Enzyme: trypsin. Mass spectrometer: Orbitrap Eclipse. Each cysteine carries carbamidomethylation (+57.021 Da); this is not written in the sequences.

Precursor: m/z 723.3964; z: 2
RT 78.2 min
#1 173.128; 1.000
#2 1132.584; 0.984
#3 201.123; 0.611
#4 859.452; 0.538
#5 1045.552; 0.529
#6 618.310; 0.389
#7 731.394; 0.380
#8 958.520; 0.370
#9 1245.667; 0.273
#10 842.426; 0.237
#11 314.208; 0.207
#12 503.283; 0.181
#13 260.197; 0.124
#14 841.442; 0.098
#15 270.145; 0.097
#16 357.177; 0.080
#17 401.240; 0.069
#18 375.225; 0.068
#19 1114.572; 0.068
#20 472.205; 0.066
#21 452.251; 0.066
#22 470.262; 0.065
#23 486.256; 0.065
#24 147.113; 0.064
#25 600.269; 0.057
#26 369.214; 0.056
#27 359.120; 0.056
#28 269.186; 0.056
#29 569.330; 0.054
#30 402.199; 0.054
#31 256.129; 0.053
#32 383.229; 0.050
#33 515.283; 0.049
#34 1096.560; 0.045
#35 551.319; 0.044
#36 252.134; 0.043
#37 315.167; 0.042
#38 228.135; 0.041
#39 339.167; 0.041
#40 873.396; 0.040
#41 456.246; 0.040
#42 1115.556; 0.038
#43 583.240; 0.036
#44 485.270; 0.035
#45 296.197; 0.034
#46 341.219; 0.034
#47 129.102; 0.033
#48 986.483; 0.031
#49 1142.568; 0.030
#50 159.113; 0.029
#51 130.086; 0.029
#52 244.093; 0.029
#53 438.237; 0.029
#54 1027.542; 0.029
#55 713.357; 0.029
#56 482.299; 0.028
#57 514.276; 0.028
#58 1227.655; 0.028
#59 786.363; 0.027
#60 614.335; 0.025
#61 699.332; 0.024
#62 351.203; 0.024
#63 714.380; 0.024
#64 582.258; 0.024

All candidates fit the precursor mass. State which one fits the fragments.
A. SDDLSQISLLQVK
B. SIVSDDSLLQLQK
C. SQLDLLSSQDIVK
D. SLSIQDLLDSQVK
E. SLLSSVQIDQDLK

Option: E; peptide: SLLSSVQIDQDLK. Matching the b and y ions to the spectrum gives 1 for A, 3 for B, 1 for C, 5 for D and 14 for E.

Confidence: very high
Labelled peaks:
  173.128 a2
  1132.584 y10
  201.123 b2
  859.452 y7
  1045.552 y9
  618.310 y5
  731.394 y6
  958.520 y8
  1245.667 y11
  842.426 y7-NH3
  314.208 b3
  503.283 y4
  260.197 y2
  841.442 y7-H2O
  357.177 internal QID
  401.240 b4
  375.225 y3
  1114.572 y10-H2O
  472.205 internal IDQD
  470.262 b5-H2O
  486.256 y4-NH3
  147.113 y1
  359.120 internal DQD
  569.330 b6-H2O
  402.199 internal SSVQ
  383.229 b4-H2O
  315.167 internal SVQ
  228.135 internal VQ
  456.246 internal VQID
  1115.556 y10-NH3
  485.270 y4-H2O
  296.197 b3-H2O
  341.219 internal VQI
  129.102 y1-H2O
  130.086 y1-NH3
  244.093 internal DQ
  1027.542 y9-H2O
  514.276 y9-H2O++
  1227.655 y11-H2O
  614.335 y11-H2O++